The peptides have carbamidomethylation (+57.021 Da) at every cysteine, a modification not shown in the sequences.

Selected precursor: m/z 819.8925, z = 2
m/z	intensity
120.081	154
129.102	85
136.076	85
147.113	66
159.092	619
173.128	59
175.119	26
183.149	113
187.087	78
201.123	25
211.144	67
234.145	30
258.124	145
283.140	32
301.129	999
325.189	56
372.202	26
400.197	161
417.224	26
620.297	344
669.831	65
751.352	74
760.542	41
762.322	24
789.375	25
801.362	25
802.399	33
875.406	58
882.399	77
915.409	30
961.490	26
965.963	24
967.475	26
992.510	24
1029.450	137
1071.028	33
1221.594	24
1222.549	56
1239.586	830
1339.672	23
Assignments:
- 301.129: b2
- 1239.586: y10
- 159.092: immonium W
- 620.297: y10++
- 400.197: b3
- 1029.450: y8
- 183.149: int PI-CO
- 129.102: y1-H2O
- 136.076: immonium Y
- 211.144: int PI
- 147.113: y1
- 669.831: y11++
- 325.189: int PIN
- 1222.549: y10-NH3
- 234.145: y2
- 915.409: y7
- 372.202: a3
- 801.362: y6
- 762.322: int PINNCY
Proposed peptide: (+43.01)-AWVPINNCYLMSK
Assignment confidence: confident
Mods: carbamylation on the N-terminus | Elemental formula: C73H111N19O20S2 | Bonds covered: 7 of 12 | Source protein: MYND-type zinc finger-containing chromatin reader ZMYND8 (ZMYND8, Q9ULU4) | Position in protein: 314-326 | Species: Homo sapiens | Residues the ladder does not order: A1-W2, P4-I5, C8-M11

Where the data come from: The sample under study is from Homo sapiens. Recorded for this sample: strain: U2OS; treatment: untreated; time: 0 h; extract: His10-SUMO-2 conjugate purification (denaturing). Digested with trypsin. MS/MS fragmentation: HCD.